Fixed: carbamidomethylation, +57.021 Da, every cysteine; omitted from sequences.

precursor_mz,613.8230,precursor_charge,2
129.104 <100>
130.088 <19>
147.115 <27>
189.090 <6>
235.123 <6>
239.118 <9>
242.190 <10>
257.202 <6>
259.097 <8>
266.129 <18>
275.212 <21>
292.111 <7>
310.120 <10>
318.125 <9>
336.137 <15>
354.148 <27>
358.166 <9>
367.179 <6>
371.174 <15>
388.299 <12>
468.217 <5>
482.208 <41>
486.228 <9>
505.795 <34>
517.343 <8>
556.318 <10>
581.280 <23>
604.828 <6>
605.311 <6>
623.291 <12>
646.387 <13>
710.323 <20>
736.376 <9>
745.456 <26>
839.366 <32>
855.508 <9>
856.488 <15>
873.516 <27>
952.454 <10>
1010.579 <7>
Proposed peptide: DTHQVEELKK
Confidence: 0.99
Not ruled out: n/a
Modifications: none
Formula: C52H87N15O19
Calculated mass: 1225.6303 Da
Mass error: +1.0 ppm
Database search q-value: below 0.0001
Protein: Cingulin (Cgn, P59242)
Residues: 611-620
Organism: Mus musculus
Residues the ladder does not order: none
Marked peaks:
129.104 <100> (y1-18)
130.088 <19> (y1-17)
147.115 <27> (y1)
189.090 <6> (a2)
235.123 <6> (?)
239.118 <9> (int TH)
242.190 <10> (int LK)
257.202 <6> (y2-18)
259.097 <8> (int EE)
266.129 <18> (int HQ)
275.212 <21> (y2)
292.111 <7> (?)
310.120 <10> (?)
318.125 <9> (?)
336.137 <15> (b3-18)
354.148 <27> (b3)
358.166 <9> (int VEE)
367.179 <6> (int THQ)
371.174 <15> (?)
388.299 <12> (y3)
468.217 <5> (b8-17^2)
482.208 <41> (b4)
486.228 <9> (int QVEE)
505.795 <34> (y8^2)
517.343 <8> (y4)
556.318 <10> (y9^2)
581.280 <23> (b5)
604.828 <6> (prec-18^2)
605.311 <6> (?)
623.291 <12> (?)
646.387 <13> (y5)
710.323 <20> (b6)
736.376 <9> (?)
745.456 <26> (y6)
839.366 <32> (b7)
855.508 <9> (y7-18)
856.488 <15> (y7-17)
873.516 <27> (y7)
952.454 <10> (b8)
1010.579 <7> (y8)

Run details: The material is from Mus musculus. Experimental condition: material: liver; extract: carbamyl-lysine peptide immunoenrichment. Digestion protease: trypsin. Peptides were fragmented with HCD and the spectra were recorded on Orbitrap Fusion Lumos.